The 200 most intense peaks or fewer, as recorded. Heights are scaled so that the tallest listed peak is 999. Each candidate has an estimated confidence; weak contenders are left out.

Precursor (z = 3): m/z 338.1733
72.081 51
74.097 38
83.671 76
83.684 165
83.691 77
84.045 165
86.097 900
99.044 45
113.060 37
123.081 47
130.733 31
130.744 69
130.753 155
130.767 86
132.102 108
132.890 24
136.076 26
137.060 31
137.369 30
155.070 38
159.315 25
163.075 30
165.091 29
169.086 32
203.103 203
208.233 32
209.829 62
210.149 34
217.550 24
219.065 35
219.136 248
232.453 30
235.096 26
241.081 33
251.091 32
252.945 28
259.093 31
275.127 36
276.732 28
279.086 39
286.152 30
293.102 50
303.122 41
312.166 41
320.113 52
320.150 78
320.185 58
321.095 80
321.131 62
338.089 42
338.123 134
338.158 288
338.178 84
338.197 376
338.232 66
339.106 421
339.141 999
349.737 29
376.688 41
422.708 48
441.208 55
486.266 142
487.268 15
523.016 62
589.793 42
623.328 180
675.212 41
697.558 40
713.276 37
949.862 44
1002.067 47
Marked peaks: y1 +L (132.102); b2 +ER (286.152); b4 +TV (486.266); b5 +H (623.328); b5++ (312.166); b6++ +E (376.688); b7++ +E (441.208); V immonium (72.081); E-H2O immonium (84.045); L/I immonium (86.097); b4 iso1 (487.268)
Sequence: ERTVHEEL [99%]
Elemental formula: C42H69N13O16 | Calculated mass: 1011.4985 Da | Mass error: -0.4 ppm | Explained intensity: 25% | Bonds covered: 5 of 7 | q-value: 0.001 | Source protein: Dedicator of cytokinesis protein 10 (DOCK10, Q96BY6) | Location: 960-967 | Species: Homo sapiens | Neutral mass: 1011.498 Da

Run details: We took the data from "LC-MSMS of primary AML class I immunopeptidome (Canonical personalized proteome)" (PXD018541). In terms of species, the sample is from Homo sapiens. Which protease was used? None; the peptides were measured undigested. Measurements were performed with Q Exactive HF as the instrument.